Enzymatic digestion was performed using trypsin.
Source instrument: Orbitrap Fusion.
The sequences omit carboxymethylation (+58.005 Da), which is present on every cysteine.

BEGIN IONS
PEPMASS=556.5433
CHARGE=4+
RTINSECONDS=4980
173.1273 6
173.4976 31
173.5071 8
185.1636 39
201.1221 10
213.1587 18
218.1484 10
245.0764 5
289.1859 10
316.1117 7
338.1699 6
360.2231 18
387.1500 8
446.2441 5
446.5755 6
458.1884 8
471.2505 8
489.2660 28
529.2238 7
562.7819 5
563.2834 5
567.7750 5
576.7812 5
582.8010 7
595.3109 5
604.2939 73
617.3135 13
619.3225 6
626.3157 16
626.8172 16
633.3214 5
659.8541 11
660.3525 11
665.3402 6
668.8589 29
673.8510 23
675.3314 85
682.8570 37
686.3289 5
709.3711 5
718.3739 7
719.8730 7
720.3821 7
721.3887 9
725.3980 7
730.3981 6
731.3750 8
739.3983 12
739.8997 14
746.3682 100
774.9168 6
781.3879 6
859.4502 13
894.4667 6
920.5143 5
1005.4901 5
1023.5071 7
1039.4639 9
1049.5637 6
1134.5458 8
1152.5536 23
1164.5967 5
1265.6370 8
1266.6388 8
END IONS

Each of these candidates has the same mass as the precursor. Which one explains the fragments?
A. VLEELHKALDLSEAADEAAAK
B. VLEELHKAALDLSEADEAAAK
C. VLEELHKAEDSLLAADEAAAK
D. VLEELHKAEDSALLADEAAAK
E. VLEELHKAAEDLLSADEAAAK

Answer: C
Matched b and y ions by option: 14 for A, 12 for B, 20 for C, 17 for D and 12 for E.

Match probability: 99%
Peak labels: 185.1636 a2, 201.1221 y2-NH3, 213.1587 b2, 218.1484 y2, 245.0764 internal-ED, 289.1859 y3, 316.1117 internal-AED, 338.1699 y7^2, 360.2231 y4, 387.1500 internal-AADE, 471.2505 b4, 489.2660 y5, 582.8010 b10^2, 604.2939 y6, 617.3135 b11-H2O^2, 626.3157 b11^2, 626.8172 b11^2 iso1, 673.8510 b12-H2O^2, 675.3314 y7, 682.8570 b12^2, 721.3887 b6, 730.3981 b13-H2O^2, 739.3983 b13^2, 739.8997 b13^2 iso1, 746.3682 y8, 774.9168 b14^2, 859.4502 y9, 920.5143 b8, 1049.5637 b9, 1164.5967 b10